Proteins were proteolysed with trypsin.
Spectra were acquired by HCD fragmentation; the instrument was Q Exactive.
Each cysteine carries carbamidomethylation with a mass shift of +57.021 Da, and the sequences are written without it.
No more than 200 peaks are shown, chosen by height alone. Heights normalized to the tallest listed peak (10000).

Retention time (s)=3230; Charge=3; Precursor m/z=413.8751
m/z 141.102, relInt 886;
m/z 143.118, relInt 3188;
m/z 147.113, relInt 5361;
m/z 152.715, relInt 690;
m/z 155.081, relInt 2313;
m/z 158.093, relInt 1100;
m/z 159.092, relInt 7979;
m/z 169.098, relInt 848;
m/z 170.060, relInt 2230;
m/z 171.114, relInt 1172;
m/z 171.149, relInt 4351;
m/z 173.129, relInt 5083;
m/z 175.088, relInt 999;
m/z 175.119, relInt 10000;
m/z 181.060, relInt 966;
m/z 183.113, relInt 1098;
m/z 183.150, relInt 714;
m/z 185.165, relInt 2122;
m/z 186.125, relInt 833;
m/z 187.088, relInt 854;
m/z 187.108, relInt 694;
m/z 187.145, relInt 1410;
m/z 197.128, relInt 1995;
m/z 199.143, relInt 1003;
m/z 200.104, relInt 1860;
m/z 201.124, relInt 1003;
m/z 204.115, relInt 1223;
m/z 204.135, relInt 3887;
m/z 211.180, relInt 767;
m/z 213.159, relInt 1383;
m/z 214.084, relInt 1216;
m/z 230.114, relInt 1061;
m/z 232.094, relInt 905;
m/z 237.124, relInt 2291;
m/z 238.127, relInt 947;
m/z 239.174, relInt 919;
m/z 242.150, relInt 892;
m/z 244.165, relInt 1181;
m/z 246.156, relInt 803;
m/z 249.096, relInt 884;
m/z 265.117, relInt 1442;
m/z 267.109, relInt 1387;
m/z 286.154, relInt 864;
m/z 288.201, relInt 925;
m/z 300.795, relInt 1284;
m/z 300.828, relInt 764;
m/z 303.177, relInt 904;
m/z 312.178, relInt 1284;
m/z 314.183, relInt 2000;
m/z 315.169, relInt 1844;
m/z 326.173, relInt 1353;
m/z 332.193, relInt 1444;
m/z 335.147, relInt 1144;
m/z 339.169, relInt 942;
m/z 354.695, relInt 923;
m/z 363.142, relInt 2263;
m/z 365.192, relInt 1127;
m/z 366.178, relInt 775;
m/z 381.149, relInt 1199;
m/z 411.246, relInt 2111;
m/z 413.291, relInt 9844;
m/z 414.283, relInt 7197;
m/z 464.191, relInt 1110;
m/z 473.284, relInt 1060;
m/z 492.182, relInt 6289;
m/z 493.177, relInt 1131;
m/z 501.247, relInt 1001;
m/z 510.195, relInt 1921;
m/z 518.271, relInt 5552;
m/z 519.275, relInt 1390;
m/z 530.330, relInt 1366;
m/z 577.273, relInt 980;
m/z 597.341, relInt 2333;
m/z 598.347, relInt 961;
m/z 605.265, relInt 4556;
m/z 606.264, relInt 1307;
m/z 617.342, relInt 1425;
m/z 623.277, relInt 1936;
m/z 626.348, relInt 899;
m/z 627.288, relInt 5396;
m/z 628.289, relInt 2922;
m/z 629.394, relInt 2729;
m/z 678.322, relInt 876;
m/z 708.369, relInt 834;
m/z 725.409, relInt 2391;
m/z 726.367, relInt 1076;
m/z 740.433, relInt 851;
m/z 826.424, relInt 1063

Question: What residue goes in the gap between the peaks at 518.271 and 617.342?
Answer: Spacing 99.071 -> valine (V), residue mass 99.068.

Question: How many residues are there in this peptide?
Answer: 10 residues.

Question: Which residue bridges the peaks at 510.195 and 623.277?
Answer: Observed difference: 113.082. Matching residue: leucine or isoleucine (L/I). Residue mass: 113.084.

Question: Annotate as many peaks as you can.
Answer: 147.113 = y1, 204.135 = y2, 332.193 = y3, 518.271 = y4, 617.342 = y5, 381.149 = b3, 510.195 = b4, 623.277 = b5, 186.125 = y2-H2O, 187.108 = y2-NH3, 314.183 = y3-H2O, 315.169 = y3-NH3, 501.247 = y4-NH3, 363.142 = b3-H2O, 492.182 = b4-H2O, 605.265 = b5-H2O, 159.092 = imm(W), 519.275 = y4 isotope, 606.264 = b5-H2O isotope

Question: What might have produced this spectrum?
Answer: ENHELVWQGK, probability 0.98

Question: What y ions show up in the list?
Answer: y1, y2, y3, y4 and y5.

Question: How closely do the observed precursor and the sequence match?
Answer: The theoretical m/z is 413.8754, which gives an error of -0.7 ppm.

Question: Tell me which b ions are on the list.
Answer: b3, b4 and b5.

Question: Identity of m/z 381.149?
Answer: The ion b3 accounts for m/z 381.149: the first 3 residues (ENH), charge 1+.